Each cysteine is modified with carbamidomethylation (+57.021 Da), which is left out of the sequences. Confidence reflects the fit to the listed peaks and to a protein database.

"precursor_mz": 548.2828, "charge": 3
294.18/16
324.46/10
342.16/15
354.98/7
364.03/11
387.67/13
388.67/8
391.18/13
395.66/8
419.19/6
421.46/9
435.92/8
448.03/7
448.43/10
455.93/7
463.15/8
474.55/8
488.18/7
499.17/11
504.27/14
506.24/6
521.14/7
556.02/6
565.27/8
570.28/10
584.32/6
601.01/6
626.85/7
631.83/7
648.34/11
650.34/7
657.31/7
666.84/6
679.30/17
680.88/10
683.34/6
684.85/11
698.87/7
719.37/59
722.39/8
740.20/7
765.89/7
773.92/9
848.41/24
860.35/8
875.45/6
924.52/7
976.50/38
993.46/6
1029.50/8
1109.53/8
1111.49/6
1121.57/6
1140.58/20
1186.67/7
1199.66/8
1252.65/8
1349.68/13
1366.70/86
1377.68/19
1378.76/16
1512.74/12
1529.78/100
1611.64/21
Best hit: IYNIYKEPQEAFK
Est. probability: 90%
Modified residues: none; Calculated mass: 1641.8403 Da; Precursor error: -8.3 ppm; Matched intensity: 45%; Bonds covered: 8 of 12; Source protein: Helix-turn-helix domain-containing protein (SAMN05444388_101657, A0A1M5H1C5); Location: 331-343; Organism: Flavobacterium johnsoniae; Observed mass: 1641.827 Da
Ion assignments:
294.18/16 <y_2>
324.46/10 <?>
342.16/15 <?>
354.98/7 <?>
364.03/11 <?>
387.67/13 <?>
388.67/8 <?>
391.18/13 <?>
395.66/8 <?>
419.19/6 <?>
421.46/9 <?>
435.92/8 <?>
448.03/7 <?>
448.43/10 <?>
455.93/7 <?>
463.15/8 <?>
474.55/8 <?>
488.18/7 <?>
499.17/11 <?>
504.27/14 <b_4>
506.24/6 <?>
521.14/7 <?>
556.02/6 <?>
565.27/8 <?>
570.28/10 <y_9++>
584.32/6 <?>
601.01/6 <?>
626.85/7 <?>
631.83/7 <?>
648.34/11 <?>
650.34/7 <?>
657.31/7 <?>
666.84/6 <b_11-NH3++>
679.30/17 <?>
680.88/10 <?>
683.34/6 <?>
684.85/11 <?>
698.87/7 <?>
719.37/59 <y_6>
722.39/8 <?>
740.20/7 <?>
765.89/7 <?>
773.92/9 <?>
848.41/24 <y_7>
860.35/8 <?>
875.45/6 <?>
924.52/7 <?>
976.50/38 <y_8>
993.46/6 <?>
1029.50/8 <?>
1109.53/8 <?>
1111.49/6 <?>
1121.57/6 <y_9-H2O>
1140.58/20 <?>
1186.67/7 <?>
1199.66/8 <?>
1252.65/8 <y_10>
1349.68/13 <b_11>
1366.70/86 <y_11>
1377.68/19 <?>
1378.76/16 <?>
1512.74/12 <y_12-NH3>
1529.78/100 <y_12>
1611.64/21 <?>

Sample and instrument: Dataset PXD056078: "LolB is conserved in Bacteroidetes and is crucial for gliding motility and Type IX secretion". The origin of the sample is Flavobacterium johnsoniae. Protein cleavage by trypsin. Spectrometer: timsTOF Pro.